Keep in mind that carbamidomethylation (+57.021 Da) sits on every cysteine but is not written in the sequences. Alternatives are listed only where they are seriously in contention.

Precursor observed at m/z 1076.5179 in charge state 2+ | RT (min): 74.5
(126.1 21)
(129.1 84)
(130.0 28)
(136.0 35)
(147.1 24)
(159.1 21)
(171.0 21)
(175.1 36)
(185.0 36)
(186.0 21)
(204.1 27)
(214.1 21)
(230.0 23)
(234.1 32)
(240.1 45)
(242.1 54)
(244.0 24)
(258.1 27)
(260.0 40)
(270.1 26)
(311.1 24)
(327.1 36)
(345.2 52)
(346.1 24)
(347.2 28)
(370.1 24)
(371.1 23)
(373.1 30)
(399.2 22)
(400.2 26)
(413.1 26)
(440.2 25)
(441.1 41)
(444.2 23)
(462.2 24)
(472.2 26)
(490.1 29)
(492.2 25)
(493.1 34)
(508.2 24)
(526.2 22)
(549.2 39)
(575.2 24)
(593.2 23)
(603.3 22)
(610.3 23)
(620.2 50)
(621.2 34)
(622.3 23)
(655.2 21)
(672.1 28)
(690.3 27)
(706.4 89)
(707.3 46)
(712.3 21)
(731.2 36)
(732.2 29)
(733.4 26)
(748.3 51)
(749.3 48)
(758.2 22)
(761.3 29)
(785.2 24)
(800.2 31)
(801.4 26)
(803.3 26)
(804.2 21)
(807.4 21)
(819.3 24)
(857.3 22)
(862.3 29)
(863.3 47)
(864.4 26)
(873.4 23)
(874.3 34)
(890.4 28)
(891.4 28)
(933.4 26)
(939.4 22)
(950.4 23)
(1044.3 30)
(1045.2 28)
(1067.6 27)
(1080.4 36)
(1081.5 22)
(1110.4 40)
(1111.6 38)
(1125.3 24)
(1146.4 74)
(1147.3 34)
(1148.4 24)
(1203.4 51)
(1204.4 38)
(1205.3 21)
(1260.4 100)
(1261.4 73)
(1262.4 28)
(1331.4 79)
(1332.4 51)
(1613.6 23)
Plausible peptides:
1. IGEGTYSLAGGPWDQASDLSK	99%
PTMs: none
Bond coverage: 13 of 20
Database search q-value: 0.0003
Source protein: Ribosomal protein S6 kinase (A0A913WXJ0)
Location: 631-651
Species: Exaiptasia diaphana
Residues whose order the peaks leave open: I1-G2, E3-L8, P12-W13
Fragment matches: 1260.4 [y12]; 129.1 [y1-H2O]; 1331.4 [y13]; 1146.4 [y10]; 1261.4 [y12 iso1]; 1332.4 [y13 iso1]; 748.3 [y7]; 1203.4 [y11]; 620.2 [y6]; 863.3 [y8]; 549.2 [y5]; 1204.4 [y11 iso1]; 136.0 [imm Y]; 874.3 [b9-H2O]; 1147.3 [y10 iso1]; 234.1 [y2]; 347.2 [y3]; 1067.6 [prec-H2O++]; 690.3 [b7-H2O]; 864.4 [y8 iso1]; 803.3 [b8-H2O]; 440.2 [b5-H2O]; 147.1 [y1]; 462.2 [y4]; 593.2 [a6 or y11-H2O++]; 171.0 [b2]; 159.1 [imm W]

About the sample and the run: The sample comes from Exaiptasia diaphana. The sample: material: host tissue fraction (symbionts removed). Digestion: trypsin. Instrument = Orbitrap Fusion Lumos; fragmentation = HCD. Expect fragment mass errors of up to 0.5 m/z.